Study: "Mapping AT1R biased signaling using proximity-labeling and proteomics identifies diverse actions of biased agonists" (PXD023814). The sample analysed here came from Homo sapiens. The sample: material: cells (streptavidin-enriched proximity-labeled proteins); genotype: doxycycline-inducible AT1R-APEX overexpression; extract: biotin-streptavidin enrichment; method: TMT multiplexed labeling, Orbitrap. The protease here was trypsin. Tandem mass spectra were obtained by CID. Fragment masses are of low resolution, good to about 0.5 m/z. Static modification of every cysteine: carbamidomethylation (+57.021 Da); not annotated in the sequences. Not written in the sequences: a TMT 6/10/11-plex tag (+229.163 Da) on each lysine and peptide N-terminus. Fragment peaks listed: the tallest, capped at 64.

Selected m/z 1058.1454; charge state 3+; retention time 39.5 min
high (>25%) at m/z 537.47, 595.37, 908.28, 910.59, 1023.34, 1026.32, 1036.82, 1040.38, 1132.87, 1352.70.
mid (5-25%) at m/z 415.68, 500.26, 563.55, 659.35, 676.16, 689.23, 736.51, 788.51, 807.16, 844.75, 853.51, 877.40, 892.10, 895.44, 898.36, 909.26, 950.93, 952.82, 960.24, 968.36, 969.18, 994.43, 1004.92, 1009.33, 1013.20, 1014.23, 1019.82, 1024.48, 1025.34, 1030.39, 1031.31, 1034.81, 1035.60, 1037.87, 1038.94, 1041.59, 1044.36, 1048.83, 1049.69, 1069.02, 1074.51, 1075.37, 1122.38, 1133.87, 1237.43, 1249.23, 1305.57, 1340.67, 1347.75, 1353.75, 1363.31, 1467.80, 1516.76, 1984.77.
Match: QKDEDDEEEEDDDVDTMLIM[+15.9949]QR, probability 98%
Mods: oxidation on M20
Molecular formula: C122[13C]8H208N30[15N]2O55S2
Monoisotopic mass: 3171.4113 Da
Cleavages seen: 12 of 21
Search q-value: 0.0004
Measured neutral mass: 3171.414 Da
Residues whose order the peaks leave open: Q1-D3, E4-D5, I19-R22
Annotated peaks:
| m/z | ion |
|---|---|
| 676.16 | y5 |
| 807.16 | y6 |
| 908.28 | y7 |
| 1023.34 | y8 |
| 1122.38 | y9 |
| 1237.43 | y10 |
| 415.68 | b3²⁺ |
| 1074.51 | b5 |
| 595.37 | b6²⁺ |
| 853.51 | b10²⁺ |
| 910.59 | b11²⁺ |
| 968.36 | b12²⁺ |
| 1026.32 | b13²⁺ |
| 1075.37 | b14²⁺ |
| 1132.87 | b15²⁺ |
| 1249.23 | b17²⁺ |
| 1305.57 | b18²⁺ |
| 909.26 | y7+i |
| 1024.48 | y8+i |